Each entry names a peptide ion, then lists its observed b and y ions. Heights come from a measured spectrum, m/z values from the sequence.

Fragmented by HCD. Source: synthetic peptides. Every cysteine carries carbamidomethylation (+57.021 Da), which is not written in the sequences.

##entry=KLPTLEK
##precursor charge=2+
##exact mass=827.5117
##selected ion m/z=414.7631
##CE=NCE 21
m/z | abundance | ion
147.113 | 500 | y1
242.186 | 1500 | b2
276.155 | 200 | y2
294.174 | 500 | y5^2
389.239 | 100 | y3
490.287 | 200 | y4
587.340 | 10000 | y5
682.413 | 400 | b6
700.424 | 2000 | y6

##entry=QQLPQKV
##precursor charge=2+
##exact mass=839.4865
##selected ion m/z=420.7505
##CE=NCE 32
m/z | abundance | ion
118.086 | 1000 | y1
236.150 | 1300 | y4^2
246.181 | 7202 | y2
257.124 | 2000 | b2
292.692 | 300 | y5^2
362.211 | 2000 | b6^2
370.208 | 1300 | b3
374.240 | 1000 | y3
471.293 | 10000 | y4
584.377 | 2100 | y5
595.320 | 200 | b5
723.415 | 200 | b6

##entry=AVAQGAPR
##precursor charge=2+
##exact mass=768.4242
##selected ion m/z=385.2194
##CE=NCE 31
m/z | abundance | ion
171.113 | 4099 | b2
175.119 | 1400 | y1
242.150 | 400 | b3
264.648 | 300 | y5^2
272.172 | 1500 | y2
343.209 | 400 | y3
400.230 | 7202 | y4
528.289 | 2500 | y5
599.326 | 10000 | y6

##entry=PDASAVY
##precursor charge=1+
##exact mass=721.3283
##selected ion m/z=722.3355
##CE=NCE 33
m/z | abundance | ion
182.081 | 300 | y1
213.087 | 6899 | b2
281.150 | 600 | y2
284.124 | 10000 | b3
371.156 | 4299 | b4
442.193 | 9199 | b5
541.262 | 2900 | b6

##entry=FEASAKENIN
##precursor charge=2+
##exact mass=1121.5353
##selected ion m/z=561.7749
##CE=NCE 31
m/z | abundance | ion
133.061 | 6699 | y1
246.145 | 700 | y2
277.118 | 10000 | b2
348.155 | 1500 | b3
435.187 | 200 | b4
439.206 | 200 | b8^2
488.241 | 200 | y9^2
617.325 | 1100 | y5
688.362 | 1600 | y6
763.362 | 300 | b7
775.394 | 3000 | y7
846.432 | 7998 | y8
877.405 | 2400 | b8
975.474 | 1100 | y9
990.489 | 1500 | b9

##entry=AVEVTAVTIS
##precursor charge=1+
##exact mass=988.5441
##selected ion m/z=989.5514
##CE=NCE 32
m/z | abundance | ion
171.113 | 4158 | b2
219.134 | 337 | y2
300.155 | 10000 | b3
399.224 | 4944 | b4
500.271 | 7080 | b5
571.309 | 9888 | b6
670.377 | 2023 | b7
771.425 | 1011 | b8

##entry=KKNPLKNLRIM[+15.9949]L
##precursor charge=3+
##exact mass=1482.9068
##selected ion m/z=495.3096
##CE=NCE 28
m/z | abundance | ion
129.102 | 10000 | b2^2
132.102 | 2179 | y1
257.197 | 641 | b2
279.137 | 769 | y2
291.192 | 1154 | b5^2
355.240 | 4231 | b6^2
371.240 | 641 | b3
388.228 | 513 | y6^2
392.221 | 385 | y3
412.261 | 1666 | b7^2
452.276 | 4231 | y7^2
468.293 | 8462 | b4
468.803 | 897 | b8^2
546.854 | 897 | b9^2
548.323 | 1666 | y4
557.344 | 2435 | y9^2
581.377 | 2949 | b5
603.396 | 1025 | b10^2
614.366 | 5000 | y10^2
661.407 | 2435 | y5
676.913 | 1538 | b11^2
678.413 | 9360 | y11^2
709.472 | 769 | b6
775.449 | 8848 | y6
903.544 | 3333 | y7
1113.681 | 513 | y9

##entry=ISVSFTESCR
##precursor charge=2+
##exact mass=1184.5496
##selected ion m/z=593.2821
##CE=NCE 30
m/z | abundance | ion
175.119 | 300 | y1
201.123 | 2300 | b2
300.192 | 200 | b3
335.150 | 200 | y2
387.224 | 400 | b4
400.174 | 300 | y6^2
422.182 | 1300 | y3
493.224 | 200 | y8^2
551.224 | 1300 | y4
652.272 | 4399 | y5
799.340 | 3999 | y6
886.372 | 10000 | y7
985.441 | 3701 | y8
1072.473 | 3899 | y9